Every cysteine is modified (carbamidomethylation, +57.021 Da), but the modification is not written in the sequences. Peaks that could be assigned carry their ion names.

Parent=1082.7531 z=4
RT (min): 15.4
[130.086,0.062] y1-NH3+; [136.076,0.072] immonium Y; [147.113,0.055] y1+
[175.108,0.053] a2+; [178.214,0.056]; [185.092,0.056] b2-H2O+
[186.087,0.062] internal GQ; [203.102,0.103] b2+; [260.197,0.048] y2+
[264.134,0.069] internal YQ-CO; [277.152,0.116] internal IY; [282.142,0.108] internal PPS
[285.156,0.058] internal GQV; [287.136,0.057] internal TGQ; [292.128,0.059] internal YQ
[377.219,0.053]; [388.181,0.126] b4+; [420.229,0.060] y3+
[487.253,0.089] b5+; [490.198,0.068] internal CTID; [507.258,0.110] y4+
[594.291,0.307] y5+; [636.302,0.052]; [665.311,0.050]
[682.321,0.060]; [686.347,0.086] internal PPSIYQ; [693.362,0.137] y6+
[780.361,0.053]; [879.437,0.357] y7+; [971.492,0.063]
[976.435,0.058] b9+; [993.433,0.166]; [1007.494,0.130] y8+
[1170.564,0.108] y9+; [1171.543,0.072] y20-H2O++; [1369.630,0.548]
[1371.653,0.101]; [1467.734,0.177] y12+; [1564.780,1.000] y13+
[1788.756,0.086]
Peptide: TTGQVCTIDPGQTGFMHHPSFFTSEPPSIYQWVSSCLK (confidence 0.90)
Chemical formula: C193H283N49O59S3
Theoretical neutral mass: 4326.9813 Da
Observed mass: 4326.983 Da
Residues the ladder does not order: G3-Q4, C6-D9, P10-E25, P27-I29

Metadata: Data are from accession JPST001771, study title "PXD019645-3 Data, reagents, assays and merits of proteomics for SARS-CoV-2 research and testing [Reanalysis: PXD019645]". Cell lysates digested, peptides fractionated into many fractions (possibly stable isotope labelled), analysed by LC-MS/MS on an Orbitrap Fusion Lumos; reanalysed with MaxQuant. Recorded for this sample: material: cells. Digestion protease: trypsin. Acquisition was done on Orbitrap Fusion Lumos.